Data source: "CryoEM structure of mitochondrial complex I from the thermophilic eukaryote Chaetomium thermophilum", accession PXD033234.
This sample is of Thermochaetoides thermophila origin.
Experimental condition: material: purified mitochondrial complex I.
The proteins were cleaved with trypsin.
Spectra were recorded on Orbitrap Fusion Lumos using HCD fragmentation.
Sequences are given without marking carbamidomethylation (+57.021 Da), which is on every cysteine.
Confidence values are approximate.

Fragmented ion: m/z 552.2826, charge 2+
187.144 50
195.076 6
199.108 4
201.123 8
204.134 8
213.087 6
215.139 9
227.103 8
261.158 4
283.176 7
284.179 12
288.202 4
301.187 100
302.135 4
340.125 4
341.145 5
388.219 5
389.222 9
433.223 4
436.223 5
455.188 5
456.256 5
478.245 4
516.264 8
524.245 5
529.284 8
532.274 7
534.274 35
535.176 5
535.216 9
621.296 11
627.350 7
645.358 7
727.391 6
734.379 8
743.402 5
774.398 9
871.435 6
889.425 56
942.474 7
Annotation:
m/z 288.202: y2 +LR
m/z 532.274: y4 +DE
m/z 645.358: y5 +L
m/z 774.398: y6 +E
m/z 889.425: y7 +D
m/z 215.139: b2 +TL
m/z 627.350: y5-H2O
m/z 187.144: a2
Top candidate: TLDELDELR
Confidence: 99%
Modifications: none; Calculated monoisotopic mass: 1102.5506 Da; Intensity explained: 32%; Species: Chaetomium thermophilum; Precursor neutral mass: 1102.551 Da; Residues the ladder does not order: T1-L2, D6-E7, L8-R9